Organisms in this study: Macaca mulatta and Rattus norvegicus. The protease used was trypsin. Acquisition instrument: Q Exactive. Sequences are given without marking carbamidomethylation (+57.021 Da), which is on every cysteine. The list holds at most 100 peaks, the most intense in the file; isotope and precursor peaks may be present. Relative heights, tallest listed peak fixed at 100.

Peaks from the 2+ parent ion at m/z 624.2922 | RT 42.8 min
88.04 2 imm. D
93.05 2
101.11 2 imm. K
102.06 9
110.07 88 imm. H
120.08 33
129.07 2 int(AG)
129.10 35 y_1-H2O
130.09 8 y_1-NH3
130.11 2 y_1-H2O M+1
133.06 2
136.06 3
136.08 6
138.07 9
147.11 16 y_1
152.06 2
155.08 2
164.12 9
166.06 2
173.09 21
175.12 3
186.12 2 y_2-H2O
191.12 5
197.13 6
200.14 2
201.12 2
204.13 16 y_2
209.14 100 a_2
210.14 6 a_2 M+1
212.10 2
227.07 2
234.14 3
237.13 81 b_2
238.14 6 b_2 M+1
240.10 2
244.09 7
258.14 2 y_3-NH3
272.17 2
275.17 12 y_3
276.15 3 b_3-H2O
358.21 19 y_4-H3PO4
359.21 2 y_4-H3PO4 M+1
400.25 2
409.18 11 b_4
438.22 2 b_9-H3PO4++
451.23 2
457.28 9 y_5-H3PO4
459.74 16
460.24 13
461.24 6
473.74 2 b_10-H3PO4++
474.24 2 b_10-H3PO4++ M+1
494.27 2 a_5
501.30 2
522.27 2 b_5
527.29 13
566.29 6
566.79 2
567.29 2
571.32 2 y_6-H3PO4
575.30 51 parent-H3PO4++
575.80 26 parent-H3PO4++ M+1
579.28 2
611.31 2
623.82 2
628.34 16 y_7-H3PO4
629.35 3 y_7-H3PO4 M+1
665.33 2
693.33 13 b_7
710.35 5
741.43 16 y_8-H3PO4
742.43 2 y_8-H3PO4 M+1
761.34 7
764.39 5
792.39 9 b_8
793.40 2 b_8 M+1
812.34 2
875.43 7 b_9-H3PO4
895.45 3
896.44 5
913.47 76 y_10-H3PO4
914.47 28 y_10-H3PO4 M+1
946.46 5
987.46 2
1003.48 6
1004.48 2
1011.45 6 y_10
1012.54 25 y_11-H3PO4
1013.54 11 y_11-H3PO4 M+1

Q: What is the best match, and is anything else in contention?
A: HVGDLGNVT[+79.9663]AGK
How sure: 99%
Also possible: none in contention

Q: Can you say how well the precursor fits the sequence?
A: The calculated m/z comes out at 624.2926, for an error of -0.7 ppm.